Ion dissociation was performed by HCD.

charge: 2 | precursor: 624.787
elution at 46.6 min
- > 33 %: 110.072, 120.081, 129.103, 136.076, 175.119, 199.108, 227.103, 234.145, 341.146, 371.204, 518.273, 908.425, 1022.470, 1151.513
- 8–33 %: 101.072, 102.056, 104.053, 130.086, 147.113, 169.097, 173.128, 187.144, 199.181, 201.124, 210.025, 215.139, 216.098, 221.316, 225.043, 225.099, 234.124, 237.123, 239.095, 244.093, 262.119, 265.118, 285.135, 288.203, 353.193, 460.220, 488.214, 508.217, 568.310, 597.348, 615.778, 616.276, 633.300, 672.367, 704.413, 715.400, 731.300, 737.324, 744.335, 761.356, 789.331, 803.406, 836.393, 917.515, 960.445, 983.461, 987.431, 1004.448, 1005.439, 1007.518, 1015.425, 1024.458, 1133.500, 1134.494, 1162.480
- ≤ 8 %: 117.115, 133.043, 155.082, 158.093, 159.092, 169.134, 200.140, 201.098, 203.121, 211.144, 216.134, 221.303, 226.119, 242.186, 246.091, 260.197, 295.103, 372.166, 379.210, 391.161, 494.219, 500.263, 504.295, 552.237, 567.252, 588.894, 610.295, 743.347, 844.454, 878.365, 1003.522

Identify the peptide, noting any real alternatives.
PENFQDFHSK [99%]

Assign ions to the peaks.
a2 199.108, y8 1022.470, y1-H2O 129.103, b2 227.103, immonium H 110.072, immonium F 120.081, b3 341.146, y4 518.273, y2 234.145, y9 1151.513, y3 371.204, y7 908.425, y1 147.113, y5 633.300, b5 616.276, y6 761.356, y1-NH3 130.086, b6 731.300, a4 460.220, immonium Q 101.072, y9-NH3 1134.494, int(FH) 285.135, precursor-H2O²⁺ 615.778, y9-H2O 1133.500, y8-NH3 1005.439, int(HS) 225.099, y6-NH3 744.335, b8 1015.425, y3-H2O 353.193, immonium E 102.056, int(EN-CO) 216.098, b8²⁺ 508.217, b4 488.214, int(EN) 244.093, a8 987.431, int(NF-CO) 234.124, int(NF) 262.119, y2-H2O 216.134, y4-H2O 500.263, y6-H2O 743.347, int(ENF) 391.161, y9-H2O²⁺ 567.252, int(FHS) 372.166, b7 878.365

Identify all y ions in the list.
y1, y2, y3, y4, y5, y6, y7, y8 and y9.

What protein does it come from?
Laminin subunit alpha-1 (LAMA1, P25391), residues 642 to 651.